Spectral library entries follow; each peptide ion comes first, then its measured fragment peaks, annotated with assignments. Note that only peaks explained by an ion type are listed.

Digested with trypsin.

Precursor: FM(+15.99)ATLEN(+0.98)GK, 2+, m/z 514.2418
120.081 999 immonium F
129.102 280 y1-H2O
130.086 77 y1-NH3
147.113 133 y1
186.124 70 y2-H2O
204.135 503 y2
231.112 205 b2-CH4SO
295.111 207 b2
302.150 65 b3-CH4SO
319.161 402 y3
430.190 122 y4-H2O
448.202 161 y4
561.289 141 y5
662.340 163 y6
715.365 66 y7-H2O
733.370 244 y7
816.411 73 y8-CH4SO
Probability: 99%

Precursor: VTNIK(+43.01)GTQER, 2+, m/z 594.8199
173.129 231 a2
175.119 332 y1
183.113 186 b2-H2O
201.123 139 b2
297.155 321 b3-H2O
315.167 242 b3
400.256 74 a4
428.249 56 b4
533.266 130 y4
590.289 999 y5
744.363 357 y6-NH3
761.389 393 y6
857.446 129 y7-NH3
874.475 101 y7
971.488 139 y8-NH3
988.506 113 y8
Probability: 90%